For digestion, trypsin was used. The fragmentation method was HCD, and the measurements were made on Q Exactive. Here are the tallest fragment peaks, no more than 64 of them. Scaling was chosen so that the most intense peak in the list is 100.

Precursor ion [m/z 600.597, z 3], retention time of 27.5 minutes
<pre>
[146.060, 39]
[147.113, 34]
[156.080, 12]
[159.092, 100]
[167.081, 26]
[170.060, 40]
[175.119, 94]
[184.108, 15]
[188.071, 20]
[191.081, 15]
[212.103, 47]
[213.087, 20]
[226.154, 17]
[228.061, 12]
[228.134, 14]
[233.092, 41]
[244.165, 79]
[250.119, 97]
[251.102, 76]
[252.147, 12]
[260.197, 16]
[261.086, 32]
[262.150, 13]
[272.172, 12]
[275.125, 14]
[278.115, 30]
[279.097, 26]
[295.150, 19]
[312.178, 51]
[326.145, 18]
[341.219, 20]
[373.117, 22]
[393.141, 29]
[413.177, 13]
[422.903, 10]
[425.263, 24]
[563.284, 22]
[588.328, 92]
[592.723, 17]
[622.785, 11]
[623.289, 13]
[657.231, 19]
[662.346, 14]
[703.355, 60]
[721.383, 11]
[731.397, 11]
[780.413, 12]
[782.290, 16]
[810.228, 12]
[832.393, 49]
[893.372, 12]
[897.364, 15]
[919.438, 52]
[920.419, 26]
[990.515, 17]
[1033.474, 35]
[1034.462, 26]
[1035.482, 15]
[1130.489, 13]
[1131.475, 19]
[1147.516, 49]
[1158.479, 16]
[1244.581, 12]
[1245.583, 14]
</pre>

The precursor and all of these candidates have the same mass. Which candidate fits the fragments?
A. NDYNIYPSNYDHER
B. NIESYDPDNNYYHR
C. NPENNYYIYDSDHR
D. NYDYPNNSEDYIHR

Candidate D: NYDYPNNSEDYIHR. The b and y ion matches total 2 for A, 3 for B, 3 for C and 13 for D.

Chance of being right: 0.90
Peak assignments: y1 (175.119), y2 (312.178), y3 (425.263), y4 (588.328), y5 (703.355), y6 (832.393), y7 (919.438), y8 (1033.474), y9 (1147.516), y10 (1244.581), y10++ (622.785), b2 (278.115), b3 (393.141), y2-NH3 (295.150), y9-NH3 (1130.489), b2-NH3 (261.086), a2 (250.119), internal PN-CO (184.108), internal PN (212.103), internal YD-CO (251.102), internal YD (279.097), internal PNN (326.145), internal PNNS (413.177), y10++ M+1 (623.289), y10 M+1 (1245.583)